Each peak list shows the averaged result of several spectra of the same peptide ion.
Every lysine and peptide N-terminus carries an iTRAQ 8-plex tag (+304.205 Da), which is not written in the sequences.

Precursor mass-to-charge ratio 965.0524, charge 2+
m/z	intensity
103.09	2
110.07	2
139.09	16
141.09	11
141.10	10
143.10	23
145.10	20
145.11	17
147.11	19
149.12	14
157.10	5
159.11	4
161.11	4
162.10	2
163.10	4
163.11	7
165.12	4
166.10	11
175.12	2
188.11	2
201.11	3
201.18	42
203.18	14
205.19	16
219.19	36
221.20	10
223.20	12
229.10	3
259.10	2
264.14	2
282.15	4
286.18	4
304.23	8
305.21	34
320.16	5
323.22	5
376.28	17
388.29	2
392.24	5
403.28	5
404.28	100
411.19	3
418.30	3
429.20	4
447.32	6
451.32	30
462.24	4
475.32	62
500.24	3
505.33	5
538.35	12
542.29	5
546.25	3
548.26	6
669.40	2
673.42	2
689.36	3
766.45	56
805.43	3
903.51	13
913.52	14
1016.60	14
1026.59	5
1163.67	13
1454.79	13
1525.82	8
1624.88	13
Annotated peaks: y1 +K = 451.32, y2 +S = 538.35, y3 +M = 669.40, y4 +P = 766.45, y5 +F = 913.52, y6 +L = 1026.59, y10 = 1454.79, y11 +A = 1525.82, b1 +V = 404.28, b2 +A = 475.32, b4 +PT = 673.42, b6 +TE = 903.51, b7 +L = 1016.60, b8 +F = 1163.67, a1 = 376.28, a2 = 447.32, int(PM-CO) = 201.11, int(PM) = 229.10, int(PTTE) = 429.20, int(PTTEL) = 542.29, int(PTTELF) = 689.36, whole tag = 305.21
Interpretation: VAPTTELFPMSK
Confidence: 99%
Competing matches: nothing close
Theoretical neutral mass: 1928.0902 Da; Intensity explained: 52%; Species: Escherichia coli; Residues whose order the peaks leave open: P3-T4, T5-E6

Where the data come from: organism=Escherichia coli. Fragmentation technique: HCD.